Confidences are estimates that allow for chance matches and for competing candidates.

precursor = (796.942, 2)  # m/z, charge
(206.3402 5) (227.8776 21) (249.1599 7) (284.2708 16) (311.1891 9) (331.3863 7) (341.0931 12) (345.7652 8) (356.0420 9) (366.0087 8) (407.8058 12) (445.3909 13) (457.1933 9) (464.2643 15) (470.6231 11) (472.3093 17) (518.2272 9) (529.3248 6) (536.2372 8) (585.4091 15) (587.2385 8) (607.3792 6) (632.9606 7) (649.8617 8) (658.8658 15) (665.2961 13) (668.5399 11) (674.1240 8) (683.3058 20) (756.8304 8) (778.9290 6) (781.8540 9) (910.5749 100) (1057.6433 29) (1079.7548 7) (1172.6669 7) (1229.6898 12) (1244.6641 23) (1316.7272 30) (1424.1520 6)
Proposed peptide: LYSGDFPDILALLR
Conf.: 0.90
Alternative assignments: none in contention
Mods: none | Intensity explained: 51% | Bonds covered: 6 of 13 | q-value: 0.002 | Observed mass: 1591.869 Da | Residues whose order the peaks leave open: L1-Y2, P7-I9, L10-R14
Identified fragments:
* 249.1599 = a2
* 518.2272 = b5-H2O
* 529.3248 = y9(2+)
* 536.2372 = b5
* 585.4091 = y5
* 649.8617 = y12-H2O(2+)
* 658.8658 = y12(2+)
* 665.2961 = b6-H2O
* 683.3058 = b6
* 910.5749 = y8
* 1057.6433 = y9
* 1172.6669 = y10
* 1229.6898 = y11
* 1316.7272 = y12

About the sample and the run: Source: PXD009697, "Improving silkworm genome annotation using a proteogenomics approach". Biological source: Bombyx mori. Proteins extracted, separated by SDS-PAGE, in-gel digested; peptides analysed by shotgun nanoflow LC-MS/MS on an Ettan MDLC system coupled to an LTQ-Orbitrap. Protein digestion was performed with trypsin. The data come from LTQ Orbitrap.